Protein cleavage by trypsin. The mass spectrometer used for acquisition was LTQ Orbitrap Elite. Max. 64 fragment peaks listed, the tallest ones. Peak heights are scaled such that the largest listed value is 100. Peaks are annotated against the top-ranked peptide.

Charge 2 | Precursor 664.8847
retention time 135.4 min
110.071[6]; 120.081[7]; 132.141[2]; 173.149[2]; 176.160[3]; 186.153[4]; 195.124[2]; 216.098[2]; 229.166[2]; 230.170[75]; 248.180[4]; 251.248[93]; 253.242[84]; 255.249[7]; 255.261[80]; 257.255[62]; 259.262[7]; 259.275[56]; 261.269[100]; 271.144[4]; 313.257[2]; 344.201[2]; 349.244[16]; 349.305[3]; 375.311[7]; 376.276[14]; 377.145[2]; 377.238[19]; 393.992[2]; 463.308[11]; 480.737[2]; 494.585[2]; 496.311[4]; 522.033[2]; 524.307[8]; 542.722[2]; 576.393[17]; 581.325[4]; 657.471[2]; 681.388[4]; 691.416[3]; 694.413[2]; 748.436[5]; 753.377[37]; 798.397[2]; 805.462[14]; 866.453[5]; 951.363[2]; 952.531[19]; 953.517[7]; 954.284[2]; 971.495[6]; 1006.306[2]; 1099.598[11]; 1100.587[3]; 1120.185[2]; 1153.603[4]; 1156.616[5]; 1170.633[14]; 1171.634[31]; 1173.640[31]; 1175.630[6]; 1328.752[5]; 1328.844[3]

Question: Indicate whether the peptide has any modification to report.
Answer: Yes. Reportable: a TMT 6/10/11-plex tag on the N-terminus and a TMT 6/10/11-plex tag on K8.

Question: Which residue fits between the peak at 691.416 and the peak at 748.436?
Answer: A difference of 57.020 is observed; it matches glycine (G), residue mass 57.021.

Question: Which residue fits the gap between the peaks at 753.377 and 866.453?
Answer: A difference of 113.076 is observed; it matches leucine or isoleucine (L/I), residue mass 113.084.

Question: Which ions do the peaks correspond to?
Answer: 376.28 -> y1 +K[+229.1629]; 463.31 -> y2 +S; 576.39 -> y3 +L; 691.42 -> y4 +D; 748.44 -> y5 +G; 805.46 -> y6 +G; 952.53 -> y7 +F; 377.24 -> b1 +[+229.1629]-F; 524.31 -> b2 +F; 581.33 -> b3 +G; 753.38 -> b5 +GD; 866.45 -> b6 +L; 349.24 -> a1; 496.31 -> a2; 120.08 -> F immonium; 230.17 -> intact tag

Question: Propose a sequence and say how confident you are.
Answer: [+229.1629]-FFGGDLSK[+229.1629]
Reliability: 99%

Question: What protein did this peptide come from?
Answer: Glucosamine-6-phosphate isomerase (MGAL_10B021220, A0A8B6CYQ8), residues 173 to 180.

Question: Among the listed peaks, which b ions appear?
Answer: b1, b2, b3, b5 and b6.